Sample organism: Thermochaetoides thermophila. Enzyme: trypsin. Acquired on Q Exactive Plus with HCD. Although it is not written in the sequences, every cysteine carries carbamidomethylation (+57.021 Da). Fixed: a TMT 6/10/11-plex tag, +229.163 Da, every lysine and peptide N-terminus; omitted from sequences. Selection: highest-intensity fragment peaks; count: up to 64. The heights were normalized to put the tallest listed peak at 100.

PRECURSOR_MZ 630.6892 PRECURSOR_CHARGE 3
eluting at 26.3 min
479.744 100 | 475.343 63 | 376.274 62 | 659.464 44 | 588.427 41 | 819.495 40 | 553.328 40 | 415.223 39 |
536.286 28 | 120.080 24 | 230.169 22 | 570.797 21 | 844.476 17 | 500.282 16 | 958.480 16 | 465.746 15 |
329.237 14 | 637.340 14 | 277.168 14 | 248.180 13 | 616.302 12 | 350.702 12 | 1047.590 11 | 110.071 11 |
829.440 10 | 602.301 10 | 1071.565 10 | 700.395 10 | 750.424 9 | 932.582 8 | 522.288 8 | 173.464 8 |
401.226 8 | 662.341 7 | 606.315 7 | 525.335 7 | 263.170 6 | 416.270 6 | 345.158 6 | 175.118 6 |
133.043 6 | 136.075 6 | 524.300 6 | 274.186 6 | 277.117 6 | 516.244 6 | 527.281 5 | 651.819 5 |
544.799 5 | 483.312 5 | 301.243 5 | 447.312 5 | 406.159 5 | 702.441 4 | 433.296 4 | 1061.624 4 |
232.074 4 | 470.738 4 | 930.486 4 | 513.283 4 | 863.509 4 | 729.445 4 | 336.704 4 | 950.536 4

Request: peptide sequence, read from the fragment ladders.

The precursor, m/z 630.6892 with charge state 3+, has neutral mass 1889.046 Da.

Series: y; read from: C-terminus; start: water plus a proton (19.018):
y1 376.274: +357.256 = K(+229.16)
y2 475.343: +99.069 = V
y3 588.427: +113.084 = L/I
y4 659.464: +71.037 = A
y5 819.495: +160.031 = C(+57.02)
y6 932.582: +113.087 = L/I
y7 1061.624: +129.042 = E
How far from the last y ion to MH+? 828.43 = a gap, left open

Take a proton (1.007) as the start and read the b series from the N-terminus:
b1 329.237: +328.230 = V with the terminal +229.16
b2 416.270: +87.033 = S
b3 553.328: +137.058 = H
b4 700.395: +147.067 = F
b5 829.440: +129.045 = E
b6 958.480: +129.040 = E
b7 1071.565: +113.085 = L/I

Peptide matched to the spectrum: VSHFEELCALVK, computed mass 1889.049 Da. Note that the steps do not separate L from I.

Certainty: 99%
Annotation: 110.071 = imm H | 120.080 = imm F | 133.043 = imm C(cam) | 230.169 = whole tag | 232.074 = internal CA | 277.117 = internal FE | 277.168 = b3++ | 301.243 = a1 | 329.237 = b1 | 345.158 = internal LCA | 350.702 = b4++ | 376.274 = y1 | 406.159 = internal FEE | 415.223 = b5++ | 416.270 = b2 | 470.738 = b6-H2O++ | 475.343 = y2 | 479.744 = b6++ | 525.335 = a3 | 527.281 = b7-H2O++ | 536.286 = b7++ | 553.328 = b3 | 588.427 = y3 | 616.302 = b8++ | 651.819 = b9++ | 659.464 = y4 | 700.395 = b4 | 819.495 = y5 | 829.440 = b5 | 930.486 = a6 | 932.582 = y6 | 958.480 = b6 | 1061.624 = y7 | 1071.565 = b7